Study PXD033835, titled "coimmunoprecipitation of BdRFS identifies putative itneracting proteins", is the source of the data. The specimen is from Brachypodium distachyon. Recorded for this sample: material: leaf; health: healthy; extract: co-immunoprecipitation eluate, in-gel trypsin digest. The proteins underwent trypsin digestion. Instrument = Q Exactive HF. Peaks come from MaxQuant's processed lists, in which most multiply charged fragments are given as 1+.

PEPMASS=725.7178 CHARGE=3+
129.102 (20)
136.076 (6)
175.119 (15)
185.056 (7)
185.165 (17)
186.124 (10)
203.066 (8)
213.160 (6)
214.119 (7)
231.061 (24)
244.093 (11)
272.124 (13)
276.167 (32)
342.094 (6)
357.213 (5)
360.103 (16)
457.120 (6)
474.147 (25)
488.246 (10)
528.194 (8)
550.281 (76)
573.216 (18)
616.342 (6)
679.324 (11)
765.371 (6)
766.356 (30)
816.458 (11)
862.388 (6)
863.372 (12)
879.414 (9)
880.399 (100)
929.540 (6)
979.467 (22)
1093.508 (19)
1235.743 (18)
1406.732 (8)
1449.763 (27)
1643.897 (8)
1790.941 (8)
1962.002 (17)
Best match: VGDIM(ox)TEENKLITVKPDTR (prob. 99%)
Modifications: oxidation on M5; Mass error: +2.9 ppm; Source protein: CBS domain-containing protein (LOC100835895, I1GNK1); Location: 131-149; Species: Brachypodium distachyon
Fragment assignments: {"y2+": 276.167, "a2+": 129.102, "y1+": 175.119, "b3+": 272.124, "y7+": 816.458, "y4+": 488.246, "y14+": 1643.897, "y15+": 1790.941, "y8+": 929.540, "y5+": 616.342}